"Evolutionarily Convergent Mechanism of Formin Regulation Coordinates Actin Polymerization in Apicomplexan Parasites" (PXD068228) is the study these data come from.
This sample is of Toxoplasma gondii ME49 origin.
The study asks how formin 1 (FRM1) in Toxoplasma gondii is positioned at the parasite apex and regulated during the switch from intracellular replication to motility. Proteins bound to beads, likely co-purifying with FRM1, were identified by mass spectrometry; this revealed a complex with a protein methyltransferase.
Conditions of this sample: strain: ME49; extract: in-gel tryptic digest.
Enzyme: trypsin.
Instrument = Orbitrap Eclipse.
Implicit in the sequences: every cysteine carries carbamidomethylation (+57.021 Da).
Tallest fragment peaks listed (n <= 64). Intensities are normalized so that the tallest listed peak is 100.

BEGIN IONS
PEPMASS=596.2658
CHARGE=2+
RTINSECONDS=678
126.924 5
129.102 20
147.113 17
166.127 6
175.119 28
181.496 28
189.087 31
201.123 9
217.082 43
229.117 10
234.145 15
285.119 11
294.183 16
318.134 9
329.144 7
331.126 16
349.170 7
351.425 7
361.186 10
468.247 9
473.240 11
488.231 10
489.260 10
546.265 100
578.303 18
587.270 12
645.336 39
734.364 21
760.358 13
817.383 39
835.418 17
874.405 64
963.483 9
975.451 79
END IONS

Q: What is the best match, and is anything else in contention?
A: SETGGDVGGAGER
Conf.: 0.99

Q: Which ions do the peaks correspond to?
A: y(1) (175.12); y(3) (361.19); y(6) (546.27); y(7) (645.34); y(8) (760.36); y(9) (817.38); y(10) (874.41); y(11) (975.45); y(11) 2+ (488.23); b(2) (217.08); b(3) (318.13); a(2) (189.09); parent-H2O 2+ (587.27); TGGD internal (331.13)

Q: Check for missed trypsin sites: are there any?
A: The peptide contains none.